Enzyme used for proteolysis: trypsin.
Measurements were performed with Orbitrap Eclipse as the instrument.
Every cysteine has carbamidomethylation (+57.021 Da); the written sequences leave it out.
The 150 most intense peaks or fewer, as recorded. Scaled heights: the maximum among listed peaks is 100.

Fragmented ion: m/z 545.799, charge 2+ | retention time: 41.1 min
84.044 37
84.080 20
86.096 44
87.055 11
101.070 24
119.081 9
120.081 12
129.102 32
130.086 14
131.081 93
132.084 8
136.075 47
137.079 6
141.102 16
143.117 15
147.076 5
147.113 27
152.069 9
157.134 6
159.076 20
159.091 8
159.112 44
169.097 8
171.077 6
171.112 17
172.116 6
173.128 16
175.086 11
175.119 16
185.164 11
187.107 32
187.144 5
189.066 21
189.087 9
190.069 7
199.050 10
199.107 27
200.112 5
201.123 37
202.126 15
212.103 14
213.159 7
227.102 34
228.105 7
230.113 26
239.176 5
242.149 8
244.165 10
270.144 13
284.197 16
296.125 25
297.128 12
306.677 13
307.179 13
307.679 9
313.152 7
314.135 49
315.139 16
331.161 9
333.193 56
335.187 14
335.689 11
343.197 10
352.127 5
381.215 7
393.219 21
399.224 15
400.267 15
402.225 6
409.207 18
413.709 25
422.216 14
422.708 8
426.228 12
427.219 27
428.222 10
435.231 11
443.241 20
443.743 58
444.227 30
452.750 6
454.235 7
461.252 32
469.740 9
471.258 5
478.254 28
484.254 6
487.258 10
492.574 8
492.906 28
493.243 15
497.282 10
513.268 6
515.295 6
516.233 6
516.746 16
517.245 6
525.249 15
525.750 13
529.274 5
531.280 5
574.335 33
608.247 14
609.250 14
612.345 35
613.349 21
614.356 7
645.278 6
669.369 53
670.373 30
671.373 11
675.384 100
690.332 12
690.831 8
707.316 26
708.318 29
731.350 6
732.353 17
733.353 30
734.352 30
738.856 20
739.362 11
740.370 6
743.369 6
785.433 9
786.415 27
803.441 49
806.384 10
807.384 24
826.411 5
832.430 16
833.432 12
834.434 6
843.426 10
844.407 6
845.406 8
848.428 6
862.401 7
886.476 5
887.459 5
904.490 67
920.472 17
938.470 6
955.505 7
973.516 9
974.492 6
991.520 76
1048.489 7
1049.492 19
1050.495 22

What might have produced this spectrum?
VSTQTLQWK 99%

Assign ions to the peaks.
immonium Q-NH3 84.044, immonium K-NH3 84.080, immonium L/I 86.096, immonium Q 101.070, y1-H2O 129.102, y1-NH3 130.086, y1 147.113, immonium W 159.091, a2 159.112, b2-H2O 169.097, b2 187.107, b3-H2O 270.144, int. TQT-H2O 313.152, int. TQT 331.161, y2 333.193, int. QTL 343.197, y6-H2O^2+ 393.219, y6^2+ 402.225, y3-H2O 443.241, y7-H2O^2+ 443.743, y3-NH3 444.227, y7^2+ 452.750, y3 461.252, int. QTLQ 471.258, y8-H2O^2+ 487.258, int. TLQW 529.274, y4 574.335, y5 675.384, y6-H2O 785.433, y6-NH3 786.415, y6 803.441, y7-H2O 886.476, y7-NH3 887.459, y7 904.490, y8-H2O 973.516, y8-NH3 974.492, y8 991.520
Probably co-isolated: VALVVCTGDR, charge 2, m/z 545.29; its peaks: b2 171.112, y1 175.119, b3 284.197, y5 608.247, y6 707.316, y7 806.384